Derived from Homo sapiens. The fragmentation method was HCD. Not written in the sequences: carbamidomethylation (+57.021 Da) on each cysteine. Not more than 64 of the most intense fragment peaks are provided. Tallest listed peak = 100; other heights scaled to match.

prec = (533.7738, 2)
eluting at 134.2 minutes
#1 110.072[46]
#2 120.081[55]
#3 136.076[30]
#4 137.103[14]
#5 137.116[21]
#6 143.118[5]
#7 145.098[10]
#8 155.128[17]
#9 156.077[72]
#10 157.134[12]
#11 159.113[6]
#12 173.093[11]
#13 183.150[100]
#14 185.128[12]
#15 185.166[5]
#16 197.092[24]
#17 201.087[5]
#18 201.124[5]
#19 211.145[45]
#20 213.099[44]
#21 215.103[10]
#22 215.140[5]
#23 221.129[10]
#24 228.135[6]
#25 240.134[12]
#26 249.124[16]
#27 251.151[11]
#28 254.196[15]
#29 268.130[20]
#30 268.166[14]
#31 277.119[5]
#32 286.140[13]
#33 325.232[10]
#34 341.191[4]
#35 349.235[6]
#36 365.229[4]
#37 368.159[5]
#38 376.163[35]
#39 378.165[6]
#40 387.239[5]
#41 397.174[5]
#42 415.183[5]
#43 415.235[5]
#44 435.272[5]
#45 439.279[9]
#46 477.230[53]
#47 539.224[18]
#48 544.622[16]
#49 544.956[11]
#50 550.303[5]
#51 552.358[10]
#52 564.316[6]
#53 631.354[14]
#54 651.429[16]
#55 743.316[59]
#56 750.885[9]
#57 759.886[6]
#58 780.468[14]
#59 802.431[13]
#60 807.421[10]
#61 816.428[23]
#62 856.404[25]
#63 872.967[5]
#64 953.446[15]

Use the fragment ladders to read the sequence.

Precursor neutral mass is 1065.533 Da (m/z 533.7738, charge state 2+).

y series, reading in from the C-terminus, initial value water plus a proton (19.018):
y1 156.077: +137.059 = H
y2 213.099: +57.022 = G
y3 376.163: +163.064 = Y
y4 539.224: +163.061 = Y
y6 743.316: +204.092 = a gap consistent with F + G
y7 856.404: +113.088 = L/I
y8 953.446: +97.042 = P
How far from the last y ion to MH+? 113.09 = L/I

These steps get as far as LPL{204.092}YYGH, leaving the gaps open. Any L could be I.

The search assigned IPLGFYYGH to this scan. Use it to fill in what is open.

GF weighs 204.090, for the gap of 204.092.
The peptide's calculated mass is 1065.528 Da.

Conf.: very strong, 99%
Fragment assignments: 110.072 (Imm-H) | 120.081 (Imm-F) | 136.076 (Imm-Y) | 156.077 (y1) | 183.150 (a2) | 211.145 (b2) | 213.099 (y2) | 268.166 (internal PLG) | 368.159 (internal GFY) | 376.163 (y3) | 415.235 (internal PLGF) | 477.230 (y8 2+) | 539.224 (y4) | 743.316 (y6) | 856.404 (y7) | 953.446 (y8)